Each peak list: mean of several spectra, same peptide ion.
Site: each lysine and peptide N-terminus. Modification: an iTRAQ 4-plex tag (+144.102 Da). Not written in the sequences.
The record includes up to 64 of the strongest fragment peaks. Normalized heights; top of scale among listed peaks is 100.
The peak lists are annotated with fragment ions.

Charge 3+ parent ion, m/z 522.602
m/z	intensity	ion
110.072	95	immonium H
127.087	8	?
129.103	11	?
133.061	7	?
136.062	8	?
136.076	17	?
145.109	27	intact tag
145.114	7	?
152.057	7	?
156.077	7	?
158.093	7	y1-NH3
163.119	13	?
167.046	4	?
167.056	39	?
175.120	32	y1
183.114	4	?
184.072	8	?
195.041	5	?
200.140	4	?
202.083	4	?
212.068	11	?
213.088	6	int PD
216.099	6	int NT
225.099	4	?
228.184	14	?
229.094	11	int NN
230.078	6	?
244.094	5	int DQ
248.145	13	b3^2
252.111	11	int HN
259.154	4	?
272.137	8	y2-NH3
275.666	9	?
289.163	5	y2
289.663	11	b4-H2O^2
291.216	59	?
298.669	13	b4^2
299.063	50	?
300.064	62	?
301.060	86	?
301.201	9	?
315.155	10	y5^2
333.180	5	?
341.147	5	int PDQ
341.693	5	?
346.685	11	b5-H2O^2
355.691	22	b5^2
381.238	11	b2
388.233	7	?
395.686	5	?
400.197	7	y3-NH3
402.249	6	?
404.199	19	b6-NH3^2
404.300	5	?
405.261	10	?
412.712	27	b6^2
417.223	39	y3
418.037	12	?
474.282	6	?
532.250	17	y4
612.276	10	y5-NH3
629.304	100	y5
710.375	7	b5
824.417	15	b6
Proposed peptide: VHNTNNIPDQNR [99%]
Modifications: only the fixed ones | Elemental formula: C61[13C]3H104N23[15N]O22 | Calculated mass: 1564.7828 Da | Bonds covered: 10 of 11 | Stretches of unproven order: V1-H2

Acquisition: The analysed material came from Plasmodium falciparum. MS/MS fragmentation: HCD.